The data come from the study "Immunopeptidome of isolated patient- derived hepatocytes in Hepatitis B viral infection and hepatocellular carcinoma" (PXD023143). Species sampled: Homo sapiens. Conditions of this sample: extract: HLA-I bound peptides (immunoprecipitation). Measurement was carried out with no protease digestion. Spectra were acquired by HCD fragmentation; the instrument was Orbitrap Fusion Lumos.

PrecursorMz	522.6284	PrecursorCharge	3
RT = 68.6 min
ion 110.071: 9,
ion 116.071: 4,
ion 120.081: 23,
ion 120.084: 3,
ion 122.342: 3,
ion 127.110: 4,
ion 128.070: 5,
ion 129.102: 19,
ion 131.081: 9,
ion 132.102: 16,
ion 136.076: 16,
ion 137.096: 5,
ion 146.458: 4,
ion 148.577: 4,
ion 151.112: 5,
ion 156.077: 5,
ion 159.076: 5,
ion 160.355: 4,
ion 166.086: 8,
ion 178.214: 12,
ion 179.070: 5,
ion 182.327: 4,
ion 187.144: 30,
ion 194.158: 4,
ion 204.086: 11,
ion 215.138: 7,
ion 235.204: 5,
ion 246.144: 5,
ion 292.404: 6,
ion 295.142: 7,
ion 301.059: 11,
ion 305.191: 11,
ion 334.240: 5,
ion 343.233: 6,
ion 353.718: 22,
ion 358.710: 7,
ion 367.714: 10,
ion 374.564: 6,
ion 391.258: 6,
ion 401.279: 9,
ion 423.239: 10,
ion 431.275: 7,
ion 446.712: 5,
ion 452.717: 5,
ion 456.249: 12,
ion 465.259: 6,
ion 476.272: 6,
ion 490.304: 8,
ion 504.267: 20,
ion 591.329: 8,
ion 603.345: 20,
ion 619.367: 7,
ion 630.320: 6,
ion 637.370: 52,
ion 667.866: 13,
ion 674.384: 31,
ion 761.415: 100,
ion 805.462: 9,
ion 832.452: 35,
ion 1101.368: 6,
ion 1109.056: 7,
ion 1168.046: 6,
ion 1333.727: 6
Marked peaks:
| m/z | ion |
|---|---|
| 120.081 | imm. F |
| 131.081 | int AS-CO |
| 132.102 | y1 |
| 159.076 | int AS |
| 187.144 | a2 |
| 215.138 | b2 |
| 295.142 | int FF |
| 343.233 | b3 |
| 358.710 | b6-H2O++ |
| 367.714 | b6++ |
| 423.239 | int KFF |
| 456.249 | y9-H2O++ |
| 465.259 | y9++ |
| 490.304 | b4 |
| 603.345 | y5 |
| 619.367 | b5-H2O |
| 637.370 | b5 |
| 667.866 | y12-NH3++ |
| 674.384 | y6 |
| 761.415 | y7 |
| 805.462 | b7 |
| 832.452 | y8 |
| 1333.727 | y12-H2O |
Potential peptides:
#1 TLKFFPASADRTVI: 99%
Modifications: none
Explained intensity: 59%
Backbone bonds with an ion: 9 of 13
Organism: Homo sapiens